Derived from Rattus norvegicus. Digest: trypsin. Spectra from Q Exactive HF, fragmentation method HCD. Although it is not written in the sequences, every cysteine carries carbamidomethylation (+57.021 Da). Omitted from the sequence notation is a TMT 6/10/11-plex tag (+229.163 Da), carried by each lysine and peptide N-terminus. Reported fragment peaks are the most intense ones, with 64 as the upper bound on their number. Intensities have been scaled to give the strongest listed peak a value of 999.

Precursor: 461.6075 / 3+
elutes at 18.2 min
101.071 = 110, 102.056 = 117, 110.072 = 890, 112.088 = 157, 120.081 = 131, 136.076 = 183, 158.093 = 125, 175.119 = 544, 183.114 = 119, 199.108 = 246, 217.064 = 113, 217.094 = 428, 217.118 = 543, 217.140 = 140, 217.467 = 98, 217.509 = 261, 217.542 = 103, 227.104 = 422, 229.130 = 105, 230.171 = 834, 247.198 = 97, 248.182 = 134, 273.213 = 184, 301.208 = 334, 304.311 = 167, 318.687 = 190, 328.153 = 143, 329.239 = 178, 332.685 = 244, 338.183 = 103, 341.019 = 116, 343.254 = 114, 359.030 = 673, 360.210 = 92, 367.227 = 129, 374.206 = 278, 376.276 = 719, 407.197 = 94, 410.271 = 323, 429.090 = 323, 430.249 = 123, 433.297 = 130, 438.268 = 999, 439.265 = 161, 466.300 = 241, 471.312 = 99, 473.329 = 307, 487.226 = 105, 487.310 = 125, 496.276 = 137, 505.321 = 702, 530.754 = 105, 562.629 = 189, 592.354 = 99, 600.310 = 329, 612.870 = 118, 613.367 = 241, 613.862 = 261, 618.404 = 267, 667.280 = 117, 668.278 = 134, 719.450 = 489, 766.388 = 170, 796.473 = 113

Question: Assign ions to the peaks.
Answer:
immonium E: 102.056
immonium H: 110.072
whole tag: 230.171
a1: 273.213
b1: 301.208
int(PET): 328.153
b4^2: 332.685
b5-H2O^2: 374.206
y1: 376.276
a2: 410.271
b2: 438.268
y2-H2O: 487.310
y2: 505.321
y3: 618.404
y4: 719.450

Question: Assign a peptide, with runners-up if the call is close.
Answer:
1) AHPETLEK (0.99)

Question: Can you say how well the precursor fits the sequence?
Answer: Referenced to the computed m/z of 461.6063, the error is +2.6 ppm.

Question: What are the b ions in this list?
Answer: b1, b2 and b4.

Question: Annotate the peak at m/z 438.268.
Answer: The peak at m/z 438.268 is the ion b2, which here means the first 2 residues (AH), charge 1+.